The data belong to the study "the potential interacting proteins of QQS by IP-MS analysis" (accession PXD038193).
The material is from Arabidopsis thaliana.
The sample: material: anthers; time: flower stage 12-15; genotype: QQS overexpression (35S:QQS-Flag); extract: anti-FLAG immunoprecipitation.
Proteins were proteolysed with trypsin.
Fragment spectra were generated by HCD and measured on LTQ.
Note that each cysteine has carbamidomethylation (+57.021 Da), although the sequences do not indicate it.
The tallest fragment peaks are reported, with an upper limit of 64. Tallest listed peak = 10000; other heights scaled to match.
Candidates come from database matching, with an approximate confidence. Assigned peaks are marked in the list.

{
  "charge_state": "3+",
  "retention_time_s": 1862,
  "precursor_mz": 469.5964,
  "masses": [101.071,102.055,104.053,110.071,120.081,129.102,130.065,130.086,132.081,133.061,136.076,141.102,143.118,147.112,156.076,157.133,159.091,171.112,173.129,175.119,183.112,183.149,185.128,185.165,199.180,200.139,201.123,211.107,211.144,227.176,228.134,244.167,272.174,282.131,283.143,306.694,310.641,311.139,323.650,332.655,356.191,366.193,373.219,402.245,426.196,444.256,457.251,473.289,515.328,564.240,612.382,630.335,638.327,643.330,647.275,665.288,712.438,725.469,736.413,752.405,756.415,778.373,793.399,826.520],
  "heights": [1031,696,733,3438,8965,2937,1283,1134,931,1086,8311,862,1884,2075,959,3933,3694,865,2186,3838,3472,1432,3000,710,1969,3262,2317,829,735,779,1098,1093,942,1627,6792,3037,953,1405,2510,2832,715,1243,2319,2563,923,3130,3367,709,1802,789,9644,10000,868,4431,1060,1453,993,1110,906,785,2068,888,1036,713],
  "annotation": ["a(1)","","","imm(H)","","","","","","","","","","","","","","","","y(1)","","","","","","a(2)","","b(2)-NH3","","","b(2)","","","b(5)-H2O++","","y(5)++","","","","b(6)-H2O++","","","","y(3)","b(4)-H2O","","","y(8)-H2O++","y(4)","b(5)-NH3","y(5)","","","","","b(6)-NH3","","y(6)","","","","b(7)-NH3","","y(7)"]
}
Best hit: QVTDHTLPLNLR
How sure: 0.99
Lower-ranked matches: nothing close
PTMs: none
Mass error: -0.3 ppm
Share of listed intensity explained: 29%
Measured neutral mass: 1405.767 Da
Residues the ladder does not order: Q1-V2, T3-H5, N10-L11